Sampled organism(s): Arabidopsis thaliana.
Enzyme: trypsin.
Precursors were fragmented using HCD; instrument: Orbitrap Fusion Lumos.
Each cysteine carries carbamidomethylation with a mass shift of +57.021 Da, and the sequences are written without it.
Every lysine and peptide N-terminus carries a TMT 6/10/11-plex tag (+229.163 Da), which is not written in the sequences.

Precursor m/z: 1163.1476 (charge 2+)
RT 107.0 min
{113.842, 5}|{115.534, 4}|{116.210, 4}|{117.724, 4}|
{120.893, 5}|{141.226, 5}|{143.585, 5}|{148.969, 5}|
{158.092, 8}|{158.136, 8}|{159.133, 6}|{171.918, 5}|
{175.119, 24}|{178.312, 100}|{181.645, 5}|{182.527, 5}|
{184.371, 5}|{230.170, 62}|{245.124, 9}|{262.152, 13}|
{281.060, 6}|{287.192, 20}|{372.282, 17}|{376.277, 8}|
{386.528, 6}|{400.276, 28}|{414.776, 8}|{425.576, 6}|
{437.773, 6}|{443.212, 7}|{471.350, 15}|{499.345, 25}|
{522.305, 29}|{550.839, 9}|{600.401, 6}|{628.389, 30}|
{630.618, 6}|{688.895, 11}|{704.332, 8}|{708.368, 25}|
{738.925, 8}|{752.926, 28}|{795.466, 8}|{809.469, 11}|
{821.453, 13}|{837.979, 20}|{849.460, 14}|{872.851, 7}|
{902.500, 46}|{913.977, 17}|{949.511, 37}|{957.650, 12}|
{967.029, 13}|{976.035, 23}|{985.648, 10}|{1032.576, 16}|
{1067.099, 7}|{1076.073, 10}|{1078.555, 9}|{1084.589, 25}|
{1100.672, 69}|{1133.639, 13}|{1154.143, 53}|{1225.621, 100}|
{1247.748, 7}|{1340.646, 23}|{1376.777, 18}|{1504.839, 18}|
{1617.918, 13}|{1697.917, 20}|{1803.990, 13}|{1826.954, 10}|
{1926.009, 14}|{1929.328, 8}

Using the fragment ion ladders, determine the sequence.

Precursor record: m/z 1163.1476 | charge 2+ | neutral mass 2324.281 Da.

y series read C-terminus first; origin at water plus a proton (19.018):
y1 175.119: +156.101 = R
y2 262.152: +87.033 = S
y4 522.305: +260.153 = a gap that could be F + L/I
y 708.368: +186.063 = a gap that could be W, or A + D, or E + G
y 821.453: +113.085 = L/I
y 949.511: +128.058 = Q
y 1078.555: +129.044 = E
y 1225.621: +147.066 = F
y 1340.646: +115.025 = D
y 1697.917: +357.271 = K(+229.16)
y 1826.954: +129.037 = E
y 1926.009: +99.055 = V
Last y ion to MH+: 399.28 = a gap that could be A + V, or G + L/I, after taking off the terminal +229.16

b series from the N-terminal end, starting value H+ (1.007):
b1 287.192: +286.185 = G with the terminal +229.16
b2 400.276: +113.084 = L/I
b3 499.345: +99.069 = V
b4 628.389: +129.044 = E
b5 985.648: +357.259 = K(+229.16)
b6 1100.672: +115.024 = D
b7 1247.748: +147.076 = F
b8 1376.777: +129.029 = E
b9 1504.839: +128.062 = Q
b10 1617.918: +113.079 = L/I
b 1803.990: +186.072 = a gap that could be W, or A + D, or E + G

Result: GLVEKDFEQL<186.072><260.153>SR, incomplete where a mass is shown. Read L as L or I.

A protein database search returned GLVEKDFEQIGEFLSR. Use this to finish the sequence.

GE accounts for the 186.072 gap (calc. 186.064).
FL accounts for the 260.153 gap (calc. 260.152).
Total: 2324.278 Da calculated, 2324.281 Da from the precursor.

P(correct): 99%
Ion assignments:
y1 175.119
y2 262.152
y4 522.305
y6 708.368
y7 821.453
y8 949.511
y9 1078.555
y10 1225.621
y11 1340.646
y12 1697.917
y12^2 849.460
y13 1826.954
y13^2 913.977
y14 1926.009
b1 287.192
b2 400.276
b3 499.345
b4 628.389
b5 985.648
b6 1100.672
b7 1247.748
b8 1376.777
b8^2 688.895
b9 1504.839
b9^2 752.926
b10 1617.918
b10^2 809.469
b11^2 837.979
b12 1803.990
b12^2 902.500
b13^2 976.035
b14^2 1032.576
y1-NH3 158.092
y2-NH3 245.124
b13-H2O^2 967.029
a2 372.282
a3 471.350
a5 957.650
precursor-H2O^2 1154.143
intact tag 230.170